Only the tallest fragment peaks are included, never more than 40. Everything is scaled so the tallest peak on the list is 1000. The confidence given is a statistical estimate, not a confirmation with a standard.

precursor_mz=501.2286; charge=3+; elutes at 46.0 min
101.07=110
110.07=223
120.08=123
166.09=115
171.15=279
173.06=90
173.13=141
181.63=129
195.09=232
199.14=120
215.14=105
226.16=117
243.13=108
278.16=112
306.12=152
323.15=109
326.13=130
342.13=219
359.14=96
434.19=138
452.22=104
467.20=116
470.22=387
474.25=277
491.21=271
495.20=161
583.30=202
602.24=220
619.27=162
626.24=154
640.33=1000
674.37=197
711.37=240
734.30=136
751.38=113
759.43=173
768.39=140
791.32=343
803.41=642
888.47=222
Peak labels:
m/z 166.09: y1 +F
m/z 434.19: y3 +HM
m/z 491.21: y4 +G
m/z 619.27: y5 +Q
m/z 734.30: y6 +D
m/z 791.32: y7 +G
m/z 226.16: b2 +KP
m/z 470.22: b4 +ED
m/z 583.30: b5 +I
m/z 640.33: b6 +G
m/z 711.37: b7 +A
m/z 768.39: b8 +G
m/z 602.24: y5-NH3
m/z 359.14: y6-NH3^2
m/z 452.22: b4-H2O
m/z 173.06: internal GD
m/z 195.09: internal GH
m/z 323.15: internal QGH
m/z 326.13: internal GHM
m/z 342.13: internal PED
m/z 101.07: imm. Q
m/z 110.07: imm. H
m/z 120.08: imm. F
Match: KPEDIGAGDQGHMF
ID confidence: 99%
Modified residues: none; Chemical formula: C64H96N18O22S; Calculated mass: 1500.6667 Da; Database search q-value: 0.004; Source protein: S-adenosylmethionine synthase 3 (METK3, Q9SJL8); Precursor neutral mass: 1500.664 Da; Peptide ends: one end was not made by the enzyme; Order taken from the database: K1-P2, E3-D4, H12-M13

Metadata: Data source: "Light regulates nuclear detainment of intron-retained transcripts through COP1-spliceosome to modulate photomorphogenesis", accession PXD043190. This sample is of Arabidopsis thaliana origin. The study asks how light and the E3 ligase COP1 control intron retention and nuclear detainment of intron-retained transcripts through the spliceosome during Arabidopsis seedling photomorphogenesis. For this proteomics part, tagged dominant cop1-6 suppressor proteins (DCS1–DCS6) were immunoprecipitated from overexpression lines, and co-purified proteins were identified to define the DCS interactomes and their links to the spliceosome. Digestion protease: trypsin. The fragmentation method was HCD, and the measurements were made on Orbitrap Fusion.